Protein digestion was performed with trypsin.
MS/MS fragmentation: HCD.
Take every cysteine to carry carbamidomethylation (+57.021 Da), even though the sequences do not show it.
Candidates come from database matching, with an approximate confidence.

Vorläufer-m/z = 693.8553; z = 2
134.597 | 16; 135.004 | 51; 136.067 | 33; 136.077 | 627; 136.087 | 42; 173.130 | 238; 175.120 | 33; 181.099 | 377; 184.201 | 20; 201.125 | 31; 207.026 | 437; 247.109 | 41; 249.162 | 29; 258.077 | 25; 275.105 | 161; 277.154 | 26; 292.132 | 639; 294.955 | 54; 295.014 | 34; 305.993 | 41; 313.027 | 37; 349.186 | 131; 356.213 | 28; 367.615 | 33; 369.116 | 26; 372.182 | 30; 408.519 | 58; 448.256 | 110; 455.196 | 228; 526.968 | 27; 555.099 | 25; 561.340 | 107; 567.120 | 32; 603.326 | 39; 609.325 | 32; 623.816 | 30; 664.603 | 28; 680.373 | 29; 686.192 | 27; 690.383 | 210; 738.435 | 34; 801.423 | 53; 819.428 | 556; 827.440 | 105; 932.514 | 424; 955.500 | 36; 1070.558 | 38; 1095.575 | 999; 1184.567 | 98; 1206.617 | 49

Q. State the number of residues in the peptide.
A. It contains 11 residues.

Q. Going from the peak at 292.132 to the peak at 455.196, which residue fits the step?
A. A gap of 163.064 fits tyrosine (Y), residue mass 163.063.

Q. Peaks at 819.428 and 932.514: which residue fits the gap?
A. Delta = 113.086; match: leucine or isoleucine (L/I) (residue mass 113.084).

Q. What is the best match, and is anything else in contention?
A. YQYLEELVSSR
Probability: 0.99
Lower-ranked matches: n/a

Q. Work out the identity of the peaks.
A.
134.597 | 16 ?; 135.004 | 51 ?; 136.067 | 33 ?; 136.077 | 627 Imm-Y; 136.087 | 42 ?; 173.130 | 238 ?; 175.120 | 33 y1; 181.099 | 377 ?; 184.201 | 20 ?; 201.125 | 31 ?; 207.026 | 437 ?; 247.109 | 41 ?; 249.162 | 29 internal-YL-CO; 258.077 | 25 ?; 275.105 | 161 b2-NH3; 277.154 | 26 internal-YL; 292.132 | 639 b2; 294.955 | 54 ?; 295.014 | 34 ?; 305.993 | 41 ?; 313.027 | 37 ?; 349.186 | 131 y3; 356.213 | 28 ?; 367.615 | 33 ?; 369.116 | 26 ?; 372.182 | 30 internal-LEE; 408.519 | 58 ?; 448.256 | 110 y4; 455.196 | 228 b3; 526.968 | 27 ?; 555.099 | 25 ?; 561.340 | 107 y5; 567.120 | 32 ?; 603.326 | 39 ?; 609.325 | 32 ?; 623.816 | 30 ?; 664.603 | 28 ?; 680.373 | 29 ?; 686.192 | 27 ?; 690.383 | 210 y6; 738.435 | 34 ?; 801.423 | 53 y7-H2O; 819.428 | 556 y7; 827.440 | 105 ?; 932.514 | 424 y8; 955.500 | 36 ?; 1070.558 | 38 ?; 1095.575 | 999 y9; 1184.567 | 98 ?; 1206.617 | 49 y10-NH3

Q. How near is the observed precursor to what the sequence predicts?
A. Calculated m/z 693.8486 implies an error of +9.6 ppm.